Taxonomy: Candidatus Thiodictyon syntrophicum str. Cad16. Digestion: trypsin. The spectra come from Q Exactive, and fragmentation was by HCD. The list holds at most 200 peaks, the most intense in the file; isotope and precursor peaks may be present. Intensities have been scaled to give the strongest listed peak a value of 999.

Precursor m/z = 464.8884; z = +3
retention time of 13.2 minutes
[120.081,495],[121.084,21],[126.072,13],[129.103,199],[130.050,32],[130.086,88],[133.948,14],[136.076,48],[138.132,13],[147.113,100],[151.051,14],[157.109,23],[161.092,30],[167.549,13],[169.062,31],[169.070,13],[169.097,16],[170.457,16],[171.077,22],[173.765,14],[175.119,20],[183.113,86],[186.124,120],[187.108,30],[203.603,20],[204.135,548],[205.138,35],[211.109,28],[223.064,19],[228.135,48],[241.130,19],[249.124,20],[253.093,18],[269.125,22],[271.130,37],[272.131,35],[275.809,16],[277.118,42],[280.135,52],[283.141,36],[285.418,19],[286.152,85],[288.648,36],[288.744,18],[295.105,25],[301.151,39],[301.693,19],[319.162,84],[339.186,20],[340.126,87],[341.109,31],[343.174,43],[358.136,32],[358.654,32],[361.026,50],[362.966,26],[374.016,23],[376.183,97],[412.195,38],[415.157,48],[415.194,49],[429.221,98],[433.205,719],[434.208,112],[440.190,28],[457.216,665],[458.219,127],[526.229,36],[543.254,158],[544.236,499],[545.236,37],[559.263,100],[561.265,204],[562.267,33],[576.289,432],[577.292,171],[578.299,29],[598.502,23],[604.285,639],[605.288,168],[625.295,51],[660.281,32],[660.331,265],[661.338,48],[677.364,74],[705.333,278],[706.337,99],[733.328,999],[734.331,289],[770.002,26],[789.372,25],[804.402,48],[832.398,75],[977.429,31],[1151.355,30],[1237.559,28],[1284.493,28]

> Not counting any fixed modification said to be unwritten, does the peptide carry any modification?
No modification to report.

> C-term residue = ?
Lysine, K.

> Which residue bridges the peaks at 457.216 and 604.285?
The spacing of 147.069 matches phenylalanine (F), whose residue mass is 147.068.

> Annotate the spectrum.
147.113 (y1 +K), 204.135 (y2 +G), 319.162 (y3 +D), 376.183 (y4 +G), 433.205 (y5 +G), 561.265 (y6 +Q), 660.331 (y7 +V), 789.372 (y8 +E), 286.152 (b2 +RE), 343.174 (b3 +G), 457.216 (b4 +N), 604.285 (b5 +F), 733.328 (b6 +E), 832.398 (b7 +V), 129.103 (y1-H2O), 130.086 (y1-NH3), 186.124 (y2-H2O), 187.108 (y2-NH3), 301.151 (y3-H2O), 415.194 (y5-H2O), 543.254 (y6-H2O), 544.236 (y6-NH3), 269.125 (b2-NH3), 440.190 (b4-NH3), 358.654 (b6-NH3++), 429.221 (a4), 576.289 (a5), 705.333 (a6), 804.402 (a7), 228.135 (VQ internal), 249.124 (FE-CO internal), 277.118 (FE internal), 358.136 (QGGD internal), 120.081 (Imm-F), 121.084 (Imm-F iso1), 205.138 (y2 iso1), 434.208 (y5 iso1), 458.219 (b4 iso1), 545.236 (y6-NH3 iso1), 562.267 (y6 iso1), 577.292 (a5 iso1), 578.299 (a5 iso2), 605.288 (b5 iso1), 661.338 (y7 iso1), 706.337 (a6 iso1), 734.331 (b6 iso1)

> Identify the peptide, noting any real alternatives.
REGNFEVQGGDGK, 99%

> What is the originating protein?
Heat-shock protein (THSYN_11770, A0A2K8U7K3), residues 37 to 49.

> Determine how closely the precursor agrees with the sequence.
Theoretical m/z = 464.8883, thus error = +0.3 ppm.